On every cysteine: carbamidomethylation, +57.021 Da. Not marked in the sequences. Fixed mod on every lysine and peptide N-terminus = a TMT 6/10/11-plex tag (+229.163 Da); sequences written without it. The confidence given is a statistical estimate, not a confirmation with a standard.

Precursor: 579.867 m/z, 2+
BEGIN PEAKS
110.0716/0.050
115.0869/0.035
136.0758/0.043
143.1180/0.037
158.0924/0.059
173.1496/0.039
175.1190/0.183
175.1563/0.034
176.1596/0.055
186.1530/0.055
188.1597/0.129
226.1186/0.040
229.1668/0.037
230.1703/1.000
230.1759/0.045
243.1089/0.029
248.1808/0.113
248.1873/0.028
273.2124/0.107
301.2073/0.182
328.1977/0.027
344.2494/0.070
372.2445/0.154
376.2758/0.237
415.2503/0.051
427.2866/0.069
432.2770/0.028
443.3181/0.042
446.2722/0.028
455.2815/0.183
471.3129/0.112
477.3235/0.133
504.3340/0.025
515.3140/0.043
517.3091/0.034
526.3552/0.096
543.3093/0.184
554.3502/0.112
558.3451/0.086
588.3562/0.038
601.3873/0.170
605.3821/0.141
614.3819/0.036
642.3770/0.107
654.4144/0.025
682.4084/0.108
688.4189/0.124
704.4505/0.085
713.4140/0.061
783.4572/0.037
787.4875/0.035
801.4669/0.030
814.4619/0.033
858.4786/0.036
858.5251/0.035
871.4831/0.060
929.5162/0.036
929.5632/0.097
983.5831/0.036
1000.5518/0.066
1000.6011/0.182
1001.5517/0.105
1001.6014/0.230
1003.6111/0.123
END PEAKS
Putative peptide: AAVSPQK - very strong, 99%
Mods: only the fixed ones
Theoretical neutral mass: 1157.7174 Da
Explained intensity: 40%
Bond coverage: 6 of 6
Protein's organism: Homo sapiens
Annotated peaks:
* 230.1703 = tag ion
* 273.2124 = a1
* 301.2073 = b1
* 344.2494 = a2
* 372.2445 = b2
* 376.2758 = y1
* 443.3181 = a3
* 471.3129 = b3
* 504.3340 = y2
* 558.3451 = b4
* 601.3873 = y3
* 688.4189 = y4
* 783.4572 = b6
* 787.4875 = y5
* 858.5251 = y6

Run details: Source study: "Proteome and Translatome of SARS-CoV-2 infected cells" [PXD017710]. Organism(s): Homo sapiens. Peptides were produced with trypsin as the protease. The fragmentation method was HCD, and the measurements were made on Q Exactive HF.